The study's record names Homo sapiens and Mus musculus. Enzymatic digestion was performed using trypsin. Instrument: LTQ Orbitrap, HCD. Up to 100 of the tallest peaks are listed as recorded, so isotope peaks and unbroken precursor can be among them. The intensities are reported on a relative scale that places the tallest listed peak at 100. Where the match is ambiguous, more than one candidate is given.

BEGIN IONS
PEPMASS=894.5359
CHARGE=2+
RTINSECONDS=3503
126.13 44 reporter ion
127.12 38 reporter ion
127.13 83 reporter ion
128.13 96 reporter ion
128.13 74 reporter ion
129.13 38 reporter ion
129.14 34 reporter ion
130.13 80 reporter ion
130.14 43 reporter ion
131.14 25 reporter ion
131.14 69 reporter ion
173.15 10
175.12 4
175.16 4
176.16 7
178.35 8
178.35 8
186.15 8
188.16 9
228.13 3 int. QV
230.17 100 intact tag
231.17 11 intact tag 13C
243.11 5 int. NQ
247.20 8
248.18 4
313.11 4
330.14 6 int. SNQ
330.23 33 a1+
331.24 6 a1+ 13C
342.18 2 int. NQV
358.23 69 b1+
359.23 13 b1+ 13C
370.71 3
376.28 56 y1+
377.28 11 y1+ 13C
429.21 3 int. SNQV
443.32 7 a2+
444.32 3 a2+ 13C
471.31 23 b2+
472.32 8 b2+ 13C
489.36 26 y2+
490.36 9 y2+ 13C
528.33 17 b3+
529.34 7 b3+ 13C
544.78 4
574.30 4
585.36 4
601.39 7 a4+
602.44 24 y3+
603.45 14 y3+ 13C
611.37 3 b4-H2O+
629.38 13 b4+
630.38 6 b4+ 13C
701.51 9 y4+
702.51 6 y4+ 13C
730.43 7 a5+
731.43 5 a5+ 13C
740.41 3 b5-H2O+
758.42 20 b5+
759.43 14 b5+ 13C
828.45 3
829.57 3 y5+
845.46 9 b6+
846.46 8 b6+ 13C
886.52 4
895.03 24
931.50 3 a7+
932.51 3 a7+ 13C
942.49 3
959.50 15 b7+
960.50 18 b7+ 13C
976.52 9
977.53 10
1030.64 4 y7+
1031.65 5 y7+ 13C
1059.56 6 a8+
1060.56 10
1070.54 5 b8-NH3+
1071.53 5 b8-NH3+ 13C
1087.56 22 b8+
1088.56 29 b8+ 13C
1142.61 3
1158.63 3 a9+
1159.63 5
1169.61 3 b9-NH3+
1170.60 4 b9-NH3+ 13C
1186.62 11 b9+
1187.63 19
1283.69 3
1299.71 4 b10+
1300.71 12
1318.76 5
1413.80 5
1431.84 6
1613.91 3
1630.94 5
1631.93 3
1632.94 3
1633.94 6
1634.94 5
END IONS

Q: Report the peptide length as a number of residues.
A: The peptide has 12 residues.

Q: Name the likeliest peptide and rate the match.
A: [TMT6plex]-QLGTESNQVLIK[TMT6plex] 99%

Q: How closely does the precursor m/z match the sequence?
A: We calculate m/z 894.5352, so the error is +0.8 ppm.